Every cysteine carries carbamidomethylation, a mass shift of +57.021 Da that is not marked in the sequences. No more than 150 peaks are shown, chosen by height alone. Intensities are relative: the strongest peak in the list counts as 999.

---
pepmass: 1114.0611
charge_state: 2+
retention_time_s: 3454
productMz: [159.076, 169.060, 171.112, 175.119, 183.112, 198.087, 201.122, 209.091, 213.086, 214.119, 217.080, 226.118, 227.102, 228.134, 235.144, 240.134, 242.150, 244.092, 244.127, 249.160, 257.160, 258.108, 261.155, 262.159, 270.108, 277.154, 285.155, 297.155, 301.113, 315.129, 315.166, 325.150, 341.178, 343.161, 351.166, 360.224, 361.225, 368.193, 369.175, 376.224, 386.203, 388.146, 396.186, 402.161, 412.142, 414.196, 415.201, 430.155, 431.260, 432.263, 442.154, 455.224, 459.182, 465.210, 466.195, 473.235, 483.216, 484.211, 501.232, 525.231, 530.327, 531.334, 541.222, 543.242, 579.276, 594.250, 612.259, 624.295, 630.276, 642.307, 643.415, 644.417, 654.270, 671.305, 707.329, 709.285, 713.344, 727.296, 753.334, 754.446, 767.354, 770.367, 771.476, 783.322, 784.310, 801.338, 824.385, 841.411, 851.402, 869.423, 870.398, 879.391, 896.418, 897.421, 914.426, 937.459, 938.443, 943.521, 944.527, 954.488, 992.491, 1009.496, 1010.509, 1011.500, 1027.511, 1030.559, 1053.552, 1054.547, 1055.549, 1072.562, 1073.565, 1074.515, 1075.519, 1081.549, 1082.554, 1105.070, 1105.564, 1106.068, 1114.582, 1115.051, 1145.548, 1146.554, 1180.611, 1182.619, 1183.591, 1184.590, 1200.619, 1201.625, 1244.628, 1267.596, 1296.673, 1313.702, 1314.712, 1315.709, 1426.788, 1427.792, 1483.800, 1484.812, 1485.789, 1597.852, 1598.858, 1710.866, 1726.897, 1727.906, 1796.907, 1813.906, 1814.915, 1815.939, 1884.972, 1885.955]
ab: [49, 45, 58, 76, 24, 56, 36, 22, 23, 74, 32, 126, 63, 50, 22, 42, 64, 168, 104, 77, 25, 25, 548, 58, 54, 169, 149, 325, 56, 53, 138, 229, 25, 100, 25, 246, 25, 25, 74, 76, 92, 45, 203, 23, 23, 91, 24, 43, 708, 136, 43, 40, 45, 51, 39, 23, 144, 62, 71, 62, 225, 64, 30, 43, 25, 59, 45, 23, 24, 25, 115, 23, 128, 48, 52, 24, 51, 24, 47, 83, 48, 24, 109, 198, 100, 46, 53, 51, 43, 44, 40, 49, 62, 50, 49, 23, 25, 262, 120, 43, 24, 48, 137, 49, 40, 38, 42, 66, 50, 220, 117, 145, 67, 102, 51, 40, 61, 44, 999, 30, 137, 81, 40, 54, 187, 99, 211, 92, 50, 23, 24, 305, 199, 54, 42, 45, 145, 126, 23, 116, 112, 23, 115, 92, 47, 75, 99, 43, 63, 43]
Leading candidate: EGGVASENGLLQEGDQLVAVNK, 0.99
Formula: C93H155N27O36
Cleavages seen: 17 of 21
Protein's organism: Phaeodactylum tricornutum
Stretches of unproven order: E1-G3, G14-D15, N21-K22
Explained peaks: 159.076 -> a2 | 169.060 -> b2-H2O | 171.112 -> int(VA) | 214.119 -> int(VN) | 217.080 -> int(SE) | 228.134 -> int(GVA) | 242.150 -> int(LQ) | 244.092 -> b3 | 244.127 -> y2-NH3 | 258.108 -> int(QE) | 261.155 -> y2 | 262.159 -> y2 iso1 | 285.155 -> int(NGL) | 301.113 -> int(ENG) | 315.129 -> int(QEG) | 315.166 -> a4 | 325.150 -> b4-H2O | 343.161 -> b4 | 360.224 -> y3 | 361.225 -> y3 iso1 | 386.203 -> a5 | 388.146 -> int(SENG) | 396.186 -> b5-H2O | 402.161 -> int(ASEN) | 414.196 -> b5 | 415.201 -> b5 iso1 | 430.155 -> int(QEGD) | 431.260 -> y4 | 432.263 -> y4 iso1 | 473.235 -> a6 | 483.216 -> b6-H2O | 501.232 -> b6 | 530.327 -> y5 | 531.334 -> y5 iso1 | 612.259 -> b7-H2O | 630.276 -> b7 | 643.415 -> y6 | 644.417 -> y6 iso1 | 727.296 -> b8-NH3 | 754.446 -> y7-NH3 | 771.476 -> y7 | 783.322 -> b9-H2O | 784.310 -> b9-NH3 | 801.338 -> b9 | 896.418 -> b10-H2O | 897.421 -> b10-H2O iso1 | 914.426 -> b10 | 943.521 -> y9 | 944.527 -> y9 iso1 | 1009.496 -> b11-H2O | 1027.511 -> b11 | 1054.547 -> y10-H2O | 1055.549 -> y10-H2O iso1 | 1072.562 -> y10 | 1073.565 -> y10 iso1 | 1105.070 -> prec-H2O(2+) | 1105.564 -> prec-H2O(2+) iso1 | 1106.068 -> prec-H2O(2+) iso2 | 1182.619 -> y11-H2O | 1183.591 -> y11-NH3 | 1184.590 -> y11-NH3 iso1 | 1200.619 -> y11 | 1201.625 -> y11 iso1 | 1296.673 -> y12-NH3 | 1313.702 -> y12 | 1314.712 -> y12 iso1 | 1315.709 -> y12 iso2 | 1426.788 -> y13 | 1427.792 -> y13 iso1 | 1483.800 -> y14 | 1484.812 -> y14 iso1 | 1597.852 -> y15 | 1598.858 -> y15 iso1 | 1726.897 -> y16 | 1727.906 -> y16 iso1 | 1796.907 -> y17-NH3 | 1813.906 -> y17 | 1814.915 -> y17 iso1 | 1884.972 -> y18

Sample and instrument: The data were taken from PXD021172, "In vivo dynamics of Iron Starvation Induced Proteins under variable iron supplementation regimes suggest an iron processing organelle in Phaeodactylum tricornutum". Material from Phaeodactylum tricornutum was analysed. Digestion protease: trypsin. The mass spectrometer was Q Exactive Plus.